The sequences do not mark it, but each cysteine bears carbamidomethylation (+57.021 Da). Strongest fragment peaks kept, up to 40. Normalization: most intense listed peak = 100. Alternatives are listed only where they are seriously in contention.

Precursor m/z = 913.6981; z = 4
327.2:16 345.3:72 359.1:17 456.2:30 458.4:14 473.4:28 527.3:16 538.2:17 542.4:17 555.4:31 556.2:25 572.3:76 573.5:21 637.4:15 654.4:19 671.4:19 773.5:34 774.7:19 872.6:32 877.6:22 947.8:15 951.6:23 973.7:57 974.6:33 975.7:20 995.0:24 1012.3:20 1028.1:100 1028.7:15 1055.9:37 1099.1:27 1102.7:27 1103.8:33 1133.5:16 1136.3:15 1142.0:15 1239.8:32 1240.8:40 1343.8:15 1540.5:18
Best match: DNENVVNEYSSHLEKHQLYIHETVNSNIPTK - near certain, 99%
Modified residues: none
Calculated mass: 3650.7601 Da
Precursor error: +0.9 ppm
Intensity explained: 50%
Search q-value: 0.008
Measured neutral mass: 3650.763 Da
Residues the ladder does not order: D1-E3, N7-K15, H16-I20, N25-N27, P29-K31
Peak identities: 345.3 y3, 458.4 y4, 773.5 y7, 872.6 y8, 973.7 y9, 1102.7 y10, 1239.8 y11, 947.8 y16^2+, 359.1 b3, 473.4 b4, 671.4 b6, 654.4 b6-NH3, 327.2 y3-H2O or b6-H2O^2+, 555.4 y5-NH3 or b5-NH3, 572.3 b5 or y5, 1142.0 y29^3+ or b19-H2O^2+, 774.7 y7 iso1, 974.6 y9 iso1

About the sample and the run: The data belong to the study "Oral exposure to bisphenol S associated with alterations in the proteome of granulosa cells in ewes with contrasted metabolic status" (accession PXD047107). Organism(s): Ovis aries. Conditions of this sample: strain: Ile-de-France; material: granulosa cells from preovulatory follicles; fraction: gel band 3. The peptides come from proteins digested with trypsin. Data acquired on LTQ Orbitrap Velos. Fragment tolerance: 0.5 m/z.